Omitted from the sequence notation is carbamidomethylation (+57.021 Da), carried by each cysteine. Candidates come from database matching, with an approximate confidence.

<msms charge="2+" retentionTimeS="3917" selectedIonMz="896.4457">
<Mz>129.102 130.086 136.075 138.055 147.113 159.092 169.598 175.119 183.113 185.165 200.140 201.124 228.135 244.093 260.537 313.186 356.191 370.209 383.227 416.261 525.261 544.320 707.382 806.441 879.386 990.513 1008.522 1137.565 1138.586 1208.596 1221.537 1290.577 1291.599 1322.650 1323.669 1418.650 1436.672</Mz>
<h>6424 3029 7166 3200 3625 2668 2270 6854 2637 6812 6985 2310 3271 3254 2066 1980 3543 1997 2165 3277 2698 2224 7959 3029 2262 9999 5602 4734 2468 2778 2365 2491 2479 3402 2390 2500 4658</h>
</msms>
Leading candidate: NLQNNAEW[Oxidation]VYQGAIR
Confidence: very likely
Close rivals: n/a
Modified residues: oxidation on W8; Elemental formula: C78H118N24O25; Bond coverage: 11 of 14; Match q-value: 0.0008; Protein match: Apolipoprotein B-100 (APOB, P04114); Protein positions: 4107-4121; Protein's organism: Homo sapiens; Order not shown by the fragments: N1-L2, G12-I14
Fragment ions: y1 (175.119) | y4 (416.261) | y5 (544.320) | y6 (707.382) | y7 (806.441) | y8 (1008.522) | y9 (1137.565) | y10 (1208.596) | y11 (1322.650) | y12 (1436.672) | b2 (228.135) | b3 (356.191) | a2 (200.140) | QGAI internal (370.209) | Y immonium (136.075) | W immonium (159.092)

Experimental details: The sample derives from Homo sapiens. Human fingertip amputations were treated with a silicone finger cap with a reservoir from which wound fluid was collected at regular intervals during regeneration. Wound fluid proteomes were profiled by gel-based LC-MS/MS to characterize four clinically defined regeneration phases (coagulation, hypergranulation, proliferation, epithelialization). Each wound fluid sample was separated on a gel and cut into several regions that were measured separately. Wound fluid proteins separated by gel; gel regions excised, reduced, alkylated, in-gel trypsin digested; retention time peptide standards spiked; nano-LC with trap column, 90 min gradient; Q Exactive HF data-dependent acquisition, label-free. Experimental condition: material: wound fluid; clinical group: fingertip amputation wound; treatment: silicone finger cap. Proteolytic enzyme: trypsin. Source instrument: Q Exactive HF.